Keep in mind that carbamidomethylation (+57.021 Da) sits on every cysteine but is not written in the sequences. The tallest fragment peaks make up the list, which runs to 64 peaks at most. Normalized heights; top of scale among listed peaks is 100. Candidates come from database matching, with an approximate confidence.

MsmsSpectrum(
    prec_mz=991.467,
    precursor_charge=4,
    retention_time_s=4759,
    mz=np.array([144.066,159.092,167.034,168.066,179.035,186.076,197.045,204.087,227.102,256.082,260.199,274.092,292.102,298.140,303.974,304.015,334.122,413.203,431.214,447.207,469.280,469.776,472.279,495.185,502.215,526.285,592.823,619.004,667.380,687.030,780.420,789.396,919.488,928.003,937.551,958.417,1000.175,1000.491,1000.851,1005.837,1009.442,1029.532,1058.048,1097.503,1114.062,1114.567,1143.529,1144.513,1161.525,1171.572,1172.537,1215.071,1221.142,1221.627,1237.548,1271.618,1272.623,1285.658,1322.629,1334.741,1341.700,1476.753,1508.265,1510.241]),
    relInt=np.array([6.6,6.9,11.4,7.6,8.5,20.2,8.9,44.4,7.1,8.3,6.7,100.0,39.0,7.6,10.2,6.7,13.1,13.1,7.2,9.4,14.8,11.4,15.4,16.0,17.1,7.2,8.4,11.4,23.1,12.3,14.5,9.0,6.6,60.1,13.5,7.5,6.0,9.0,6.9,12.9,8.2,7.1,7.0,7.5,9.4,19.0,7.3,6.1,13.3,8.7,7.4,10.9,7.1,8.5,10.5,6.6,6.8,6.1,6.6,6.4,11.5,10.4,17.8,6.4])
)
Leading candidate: WM[Oxidation]LQTLNEEPPTPEPAVEPPRTPELK with O-linked sugar of composition HexNAc1Hex1NeuAc2 (+947.323 Da) (unlocalised)
ID confidence: 0.90
Other possibilities: -
Measured neutral mass: 3961.839 Da
Matched peaks: HexNAc fragment at 144.066; Imm-W at 159.092; HexNAc-2H2O at 168.066; HexNAc-H2O at 186.076; HexNAc at 204.087; int. EP at 227.102; y_2 at 260.199; NeuAc-H2O at 274.092; NeuAc at 292.102; int. EPA at 298.140; b_2 at 334.122; b_3 at 447.207; y_8²⁺ at 469.280; y_17³⁺ at 619.004; y_12²⁺ at 667.380; y_14²⁺ at 780.420; b_6 at 789.396; y_17-NH3²⁺ at 919.488; y_17²⁺ at 928.003; y_8 at 937.551; Y0³⁺ at 1005.837; y_20²⁺ at 1114.062; y_20²⁺ iso1 at 1114.567; b_9-H2O at 1143.529; b_9-NH3 at 1144.513; b_9 at 1161.525; b_21²⁺ at 1215.071; y_22²⁺ at 1221.142; y_24²⁺ at 1341.700; Y0²⁺ at 1508.265

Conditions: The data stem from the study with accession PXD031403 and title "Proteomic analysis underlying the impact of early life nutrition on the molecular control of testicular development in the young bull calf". Source species: Bos taurus. Recorded for this sample: material: testes parenchyma. Protein cleavage by trypsin. Fragmentation was carried out by HCD, with Q Exactive as the instrument.